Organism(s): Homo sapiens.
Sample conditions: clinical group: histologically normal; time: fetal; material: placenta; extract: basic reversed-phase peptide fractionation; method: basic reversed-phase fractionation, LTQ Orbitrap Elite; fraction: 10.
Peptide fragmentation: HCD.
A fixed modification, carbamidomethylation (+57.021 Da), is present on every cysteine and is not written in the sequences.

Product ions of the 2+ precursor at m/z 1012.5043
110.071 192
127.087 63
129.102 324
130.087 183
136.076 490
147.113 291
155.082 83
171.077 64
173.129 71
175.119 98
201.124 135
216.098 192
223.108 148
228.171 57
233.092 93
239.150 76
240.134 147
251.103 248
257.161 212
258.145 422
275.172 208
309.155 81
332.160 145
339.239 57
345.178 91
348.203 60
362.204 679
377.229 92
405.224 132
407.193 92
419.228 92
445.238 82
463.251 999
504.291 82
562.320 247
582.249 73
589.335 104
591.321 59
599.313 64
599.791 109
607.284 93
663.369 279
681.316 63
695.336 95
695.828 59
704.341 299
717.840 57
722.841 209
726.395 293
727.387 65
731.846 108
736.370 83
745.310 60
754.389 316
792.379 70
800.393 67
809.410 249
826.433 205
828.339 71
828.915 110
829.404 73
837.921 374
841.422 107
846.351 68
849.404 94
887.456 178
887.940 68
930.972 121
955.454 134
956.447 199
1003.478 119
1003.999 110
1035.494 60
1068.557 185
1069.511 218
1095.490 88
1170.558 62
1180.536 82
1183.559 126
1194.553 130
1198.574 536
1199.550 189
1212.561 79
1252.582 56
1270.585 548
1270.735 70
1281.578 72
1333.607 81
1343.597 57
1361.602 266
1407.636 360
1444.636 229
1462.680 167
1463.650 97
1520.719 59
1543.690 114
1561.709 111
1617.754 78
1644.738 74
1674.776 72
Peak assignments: y1 +K (147.113) | y2 +Q (275.172) | y3 +S (362.204) | y4 +T (463.251) | y5 +V (562.320) | y6 +T (663.369) | y7 +Y (826.433) | y9 +LE (1068.557) | y12^2 +HSD (704.341) | y14^2 +PL (809.410) | y15^2 +G (837.921) | y16^2 +V (887.456) | y17^2 +S (930.972) | b2 +YS (251.103) | b4 +VG (407.193) | b7 +PLH (754.389) | b8 +S (841.422) | b9 +D (956.447) | b11 +LE (1198.574) | b11^2 (599.791) | b12^2 +Y (681.316) | b13 +T (1462.680) | b13^2 (731.846) | y1-H2O (129.102) | y1-NH3 (130.087) | y2-H2O (257.161) | y2-NH3 (258.145) | y3-NH3 (345.178) | y4-H2O (445.238) | y12-H2O^2 (695.336) | y12-NH3^2 (695.828) | y15-H2O^2 (828.915) | y15-NH3^2 (829.404) | b2-H2O (233.092) | b3-H2O (332.160) | b13-H2O^2 (722.841) | a2 (223.108) | a7 (726.395) | precursor-NH3^2 (1003.999) | GP-CO internal (127.087) | GP internal (155.082) | TV-CO internal (173.129) | TV internal (201.124) | SQ internal (216.098) | PLH internal (348.203) | GPLH internal (405.224) | imm H (110.071) | imm Y (136.076)
Match: YSVGPLHSDLEYTVTSQK
Estimated probability: 99%
Close rivals: none
Modifications: none; Molecular formula: C90H138N22O31; Share of listed intensity explained: 65%